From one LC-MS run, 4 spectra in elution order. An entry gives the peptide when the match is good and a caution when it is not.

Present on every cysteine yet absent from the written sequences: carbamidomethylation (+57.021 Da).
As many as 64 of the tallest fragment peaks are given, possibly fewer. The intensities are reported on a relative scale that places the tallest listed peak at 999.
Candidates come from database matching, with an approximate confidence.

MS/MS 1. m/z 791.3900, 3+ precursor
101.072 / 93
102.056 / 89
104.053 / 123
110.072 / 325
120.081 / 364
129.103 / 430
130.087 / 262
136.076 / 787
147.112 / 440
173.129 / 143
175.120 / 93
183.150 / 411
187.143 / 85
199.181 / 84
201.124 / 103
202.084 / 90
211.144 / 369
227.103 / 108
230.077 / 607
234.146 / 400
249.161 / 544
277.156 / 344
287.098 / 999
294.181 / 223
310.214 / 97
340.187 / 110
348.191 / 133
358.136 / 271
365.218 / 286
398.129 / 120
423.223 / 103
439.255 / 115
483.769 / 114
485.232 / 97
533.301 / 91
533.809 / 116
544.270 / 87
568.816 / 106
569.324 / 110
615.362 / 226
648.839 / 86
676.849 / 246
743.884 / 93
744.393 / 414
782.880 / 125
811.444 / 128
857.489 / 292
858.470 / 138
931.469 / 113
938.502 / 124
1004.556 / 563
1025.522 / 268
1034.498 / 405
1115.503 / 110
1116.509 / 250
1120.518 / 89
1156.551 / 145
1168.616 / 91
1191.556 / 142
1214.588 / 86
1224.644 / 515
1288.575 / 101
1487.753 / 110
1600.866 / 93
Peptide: RFETEKNN[Deamidated]GAGYFLEHLAFK (moderate, 75%); RFETEKN[Deamidated]NGAGYFLEHLAFK (very low, 10%)
The peaks do not settle the modification site.
Protein: Cytochrome b-c1 complex subunit 1, mitochondrial (UQCRC1, P31930)
Position in protein: 80-99
Organism: Homo sapiens
Fragment ions, taking the likeliest candidate: [(147.112, "y1"), (294.181, "y2"), (365.218, "y3"), (615.362, "y5"), (857.489, "y7"), (1004.556, "y8"), (1224.644, "y10"), (676.849, "y12^2"), (129.103, "y1-H2O"), (130.087, "y1-NH3"), (277.156, "y2-NH3"), (348.191, "y3-NH3"), (782.880, "y14-NH3^2"), (287.098, "int. NN[Deamidated]G"), (358.136, "int. NN[Deamidated]GA"), (102.056, "imm. E"), (110.072, "imm. H"), (120.081, "imm. F"), (136.076, "imm. Y")]

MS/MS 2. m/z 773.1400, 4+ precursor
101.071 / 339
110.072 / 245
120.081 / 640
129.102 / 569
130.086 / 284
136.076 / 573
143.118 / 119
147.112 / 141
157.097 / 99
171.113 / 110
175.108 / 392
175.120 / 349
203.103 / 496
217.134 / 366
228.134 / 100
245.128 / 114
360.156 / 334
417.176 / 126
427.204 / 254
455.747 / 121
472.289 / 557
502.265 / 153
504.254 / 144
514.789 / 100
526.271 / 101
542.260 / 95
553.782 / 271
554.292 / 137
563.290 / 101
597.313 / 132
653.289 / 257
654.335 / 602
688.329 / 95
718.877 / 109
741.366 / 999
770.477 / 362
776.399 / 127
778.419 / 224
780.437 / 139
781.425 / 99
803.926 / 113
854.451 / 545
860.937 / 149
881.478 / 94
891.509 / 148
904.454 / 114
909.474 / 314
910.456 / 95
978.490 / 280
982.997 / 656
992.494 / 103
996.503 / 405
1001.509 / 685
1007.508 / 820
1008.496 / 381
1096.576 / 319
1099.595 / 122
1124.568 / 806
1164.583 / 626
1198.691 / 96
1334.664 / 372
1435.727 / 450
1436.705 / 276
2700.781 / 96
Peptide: TTIRPPNESQPFDGITGLYFLSGAVHDR isolated at M+1 (moderate, 80%); TTIRPPNESQ[Deamidated]PFDGITGLYFLSGAVHDR (very low, 10%)
Deamidation and a 13C precursor both add about 1 Da.
Protein: WD repeat-containing protein 43 (WDR43, Q15061)
Position in protein: 217-244
Organism: Homo sapiens
Fragment ions, taking the likeliest candidate: [(175.120, "y1"), (427.204, "y3"), (526.271, "y4"), (597.313, "y5"), (654.335, "y6"), (741.366, "y7"), (854.451, "y8"), (1001.509, "y9"), (1164.583, "y10"), (1435.727, "y13"), (860.937, "y16^2"), (982.997, "y18^2"), (203.103, "b2"), (472.289, "b4"), (780.437, "b7"), (909.474, "b8"), (996.503, "b9"), (1124.568, "b10"), (228.134, "b4-NH3^2"), (978.490, "b9-H2O"), (553.782, "b10-H2O^2"), (175.108, "a2"), (1096.576, "a10"), (143.118, "int. GI-CO"), (171.113, "int. GI"), (217.134, "int. PF-CO"), (245.128, "int. PF"), (360.156, "int. PFD"), (417.176, "int. PFDG"), (653.289, "int. PPNESQ"), (101.071, "imm. Q"), (110.072, "imm. H"), (120.081, "imm. F"), (136.076, "imm. Y")]

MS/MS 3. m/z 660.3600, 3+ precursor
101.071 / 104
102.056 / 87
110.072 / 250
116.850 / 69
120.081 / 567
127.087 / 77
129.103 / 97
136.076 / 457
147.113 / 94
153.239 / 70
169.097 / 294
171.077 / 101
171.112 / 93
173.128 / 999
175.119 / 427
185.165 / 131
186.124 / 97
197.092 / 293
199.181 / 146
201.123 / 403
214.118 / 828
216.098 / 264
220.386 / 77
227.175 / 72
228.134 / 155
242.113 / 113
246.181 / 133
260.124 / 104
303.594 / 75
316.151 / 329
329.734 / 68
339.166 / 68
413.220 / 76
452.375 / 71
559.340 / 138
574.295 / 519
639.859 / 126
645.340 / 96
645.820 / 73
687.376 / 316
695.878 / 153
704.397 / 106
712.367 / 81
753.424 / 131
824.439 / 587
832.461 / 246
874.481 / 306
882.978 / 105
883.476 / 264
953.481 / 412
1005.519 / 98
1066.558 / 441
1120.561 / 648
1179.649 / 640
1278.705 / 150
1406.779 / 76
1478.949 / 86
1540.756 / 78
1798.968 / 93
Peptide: VNTSAVQVLIEHIGNLDR isolated at M+1 (high, 85%)
Cleavages seen: 12 of 17
Protein: Clathrin heavy chain 1 (CLTC, Q00610)
Position in protein: 1077-1094
Organism: Homo sapiens
Fragment ions: [(175.119, "y1"), (574.295, "y5"), (687.376, "y6"), (824.439, "y7"), (953.481, "y8"), (1066.558, "y9"), (1179.649, "y10"), (1278.705, "y11"), (639.859, "y11^2"), (1406.779, "y12"), (753.424, "y13^2"), (832.461, "y15^2"), (882.978, "y16^2"), (214.118, "b2"), (874.481, "y16-NH3^2"), (197.092, "b2-NH3"), (186.124, "a2"), (171.112, "int. AV"), (199.181, "int. LI-CO"), (216.098, "int. NT"), (227.175, "int. LI"), (228.134, "int. VQ"), (242.113, "int. TSA-H2O"), (260.124, "int. TSA"), (101.071, "imm. Q"), (102.056, "imm. E"), (110.072, "imm. H"), (883.476, "y16^2 M+1")]

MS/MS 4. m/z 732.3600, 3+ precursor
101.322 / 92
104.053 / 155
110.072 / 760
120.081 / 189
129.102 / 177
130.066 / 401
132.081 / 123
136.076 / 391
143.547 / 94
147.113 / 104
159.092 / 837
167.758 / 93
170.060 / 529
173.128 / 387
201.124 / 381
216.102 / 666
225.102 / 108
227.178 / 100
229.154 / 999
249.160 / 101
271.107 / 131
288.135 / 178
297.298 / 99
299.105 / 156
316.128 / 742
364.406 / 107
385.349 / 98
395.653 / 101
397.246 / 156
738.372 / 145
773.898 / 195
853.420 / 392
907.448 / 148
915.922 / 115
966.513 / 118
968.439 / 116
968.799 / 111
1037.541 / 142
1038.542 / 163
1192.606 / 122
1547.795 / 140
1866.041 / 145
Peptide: WEFSVPFHQALN[Deamidated]GFHPAPL (high, 90%)
Cleavages seen: 7 of 18
Protein: Damage-control phosphatase ARMT1 (ARMT1, Q9H993)
Position in protein: 379-397
Organism: Homo sapiens
Fragment ions: [(229.154, "y2"), (397.246, "y4"), (853.420, "y8"), (966.513, "y9"), (1037.541, "y10"), (773.898, "y14^2"), (316.128, "b2"), (288.135, "a2"), (110.072, "imm. H"), (120.081, "imm. F"), (159.092, "imm. W"), (1038.542, "y10 M+1")]

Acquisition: In terms of species, the sample is from Homo sapiens. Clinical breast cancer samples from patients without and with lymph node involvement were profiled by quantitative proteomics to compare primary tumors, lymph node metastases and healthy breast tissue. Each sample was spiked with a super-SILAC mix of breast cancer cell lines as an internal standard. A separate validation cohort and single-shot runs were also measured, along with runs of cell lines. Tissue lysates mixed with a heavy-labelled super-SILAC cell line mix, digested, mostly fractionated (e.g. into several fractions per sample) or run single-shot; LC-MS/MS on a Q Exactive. Experimental condition: strain: MCF7; material: cell line. The technique used to fragment the peptides was HCD.